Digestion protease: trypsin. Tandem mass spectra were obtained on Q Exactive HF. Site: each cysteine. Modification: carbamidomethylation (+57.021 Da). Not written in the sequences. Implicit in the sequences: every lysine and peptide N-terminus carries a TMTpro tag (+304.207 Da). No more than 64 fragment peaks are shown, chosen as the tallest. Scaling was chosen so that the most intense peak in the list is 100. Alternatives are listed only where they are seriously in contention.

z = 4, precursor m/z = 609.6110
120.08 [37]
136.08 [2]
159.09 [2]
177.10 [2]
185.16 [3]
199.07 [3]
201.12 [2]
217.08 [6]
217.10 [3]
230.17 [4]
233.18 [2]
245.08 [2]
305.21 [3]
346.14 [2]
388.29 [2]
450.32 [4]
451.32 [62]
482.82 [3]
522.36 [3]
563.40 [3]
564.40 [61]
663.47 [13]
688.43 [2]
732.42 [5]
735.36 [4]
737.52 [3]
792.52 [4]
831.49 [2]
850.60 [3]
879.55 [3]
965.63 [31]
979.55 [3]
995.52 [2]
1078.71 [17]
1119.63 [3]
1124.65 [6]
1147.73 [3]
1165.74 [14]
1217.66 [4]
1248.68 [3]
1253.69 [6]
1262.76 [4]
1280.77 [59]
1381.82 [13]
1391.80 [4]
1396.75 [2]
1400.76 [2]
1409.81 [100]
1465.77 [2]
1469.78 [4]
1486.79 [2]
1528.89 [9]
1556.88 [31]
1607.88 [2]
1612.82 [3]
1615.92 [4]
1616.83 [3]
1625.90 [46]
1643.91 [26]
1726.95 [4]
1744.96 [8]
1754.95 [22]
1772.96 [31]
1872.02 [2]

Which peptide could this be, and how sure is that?
1. KLDISDEFSEVIK - very strong

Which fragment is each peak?
y1 451.32, y2 564.40, y3 663.47, y4 792.52, y5 879.55, b1 737.52, b2 850.60, b3 965.63, b4 1078.71, b5 1165.74, b6 1280.77, b7 1409.81, b8 1556.88, b9 1643.91, b10 1772.96, b11 1872.02, b5-H2O 1147.73, b6-H2O 1262.76, b7-H2O 1391.80, b9-H2O 1625.90, b10-H2O 1754.95, a7 1381.82, a8 1528.89, a9 1615.92, a10 1744.96, internal SE-H2O 199.07, internal IS 201.12, internal SE 217.08, internal DE 245.08, F immonium 120.08, whole tag 305.21

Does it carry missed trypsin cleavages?
It contains 1, located after K1.

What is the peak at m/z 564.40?
It is y2 at m/z 564.40: the last 2 residues (IK), charge 1+.